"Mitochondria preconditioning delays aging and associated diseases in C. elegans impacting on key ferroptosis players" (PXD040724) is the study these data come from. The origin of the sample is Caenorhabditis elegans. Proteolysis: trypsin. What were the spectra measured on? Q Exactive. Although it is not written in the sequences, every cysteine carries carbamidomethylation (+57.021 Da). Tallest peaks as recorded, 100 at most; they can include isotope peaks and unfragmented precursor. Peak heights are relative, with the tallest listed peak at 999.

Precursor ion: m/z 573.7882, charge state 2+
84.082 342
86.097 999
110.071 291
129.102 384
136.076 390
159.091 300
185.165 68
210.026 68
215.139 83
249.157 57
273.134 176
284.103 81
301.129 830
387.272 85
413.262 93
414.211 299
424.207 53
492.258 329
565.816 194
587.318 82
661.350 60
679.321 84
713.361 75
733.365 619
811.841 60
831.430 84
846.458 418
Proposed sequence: YHLGVCIER 90%
Molecular formula: C50H79N15O14S
Monoisotopic mass: 1145.5652 Da
Error: -2.9 ppm
Intensity explained: 66%
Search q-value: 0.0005
Protein match: 2-oxoglutarate dehydrogenase, mitochondrial (ogdh-1, O61199)
Protein positions: 353-361
Neutral mass: 1145.562 Da
Residues whose order the peaks leave open: G4-R9
What each peak is:
  86.097 immonium L/I
  110.071 immonium H
  136.076 immonium Y
  273.134 a2
  301.129 b2
  414.211 b3
  492.258 y8^2
  733.365 y6
  846.458 y7